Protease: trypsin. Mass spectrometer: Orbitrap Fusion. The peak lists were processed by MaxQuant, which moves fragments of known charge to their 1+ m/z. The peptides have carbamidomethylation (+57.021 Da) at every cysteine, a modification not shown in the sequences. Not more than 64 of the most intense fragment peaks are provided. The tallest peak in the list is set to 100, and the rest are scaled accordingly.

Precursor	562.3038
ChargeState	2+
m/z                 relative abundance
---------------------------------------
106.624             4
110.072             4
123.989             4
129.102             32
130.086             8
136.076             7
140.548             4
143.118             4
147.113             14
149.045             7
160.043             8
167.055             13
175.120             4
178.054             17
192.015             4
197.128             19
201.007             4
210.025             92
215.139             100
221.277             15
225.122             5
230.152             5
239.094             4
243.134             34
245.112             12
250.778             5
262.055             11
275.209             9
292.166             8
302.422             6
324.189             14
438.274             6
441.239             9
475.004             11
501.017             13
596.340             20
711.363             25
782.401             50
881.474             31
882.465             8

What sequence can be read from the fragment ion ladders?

The neutral mass is 1122.593 Da for the 2+ precursor at m/z 562.3038.

y ladder from the C-terminus, baseline water + proton = 19.018:
y1 147.113: +128.095 = K
y2 275.209: +128.096 = K
y3 438.274: +163.065 = Y
y5 596.340: +158.066 = a gap (could be A + S, or G + T, in either order)
y6 711.363: +115.023 = D
y7 782.401: +71.038 = A
y8 881.474: +99.073 = V
MH+ minus the last y ion: 242.13 = a gap (could be E + L/I, or K + N, in either order)

Reading, N- to C-terminus: <242.13>VAD<158.066>YKK (unresolved stretches are given as masses).

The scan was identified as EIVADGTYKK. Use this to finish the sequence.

EI accounts for the 242.13 gap (calc. 242.127).
GT accounts for the 158.066 gap (calc. 158.069).
Whole peptide: calculated 1122.592 Da, measured 1122.593.

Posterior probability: 99%
Labelled peaks: 129.102 = y1-H2O; 130.086 = y1-NH3; 136.076 = Y immonium; 147.113 = y1; 215.139 = a2; 225.122 = b2-H2O; 243.134 = b2; 275.209 = y2; 292.166 = int YK; 324.189 = b3-H2O; 438.274 = y3; 441.239 = y8^2; 596.340 = y5; 711.363 = y6; 782.401 = y7; 881.474 = y8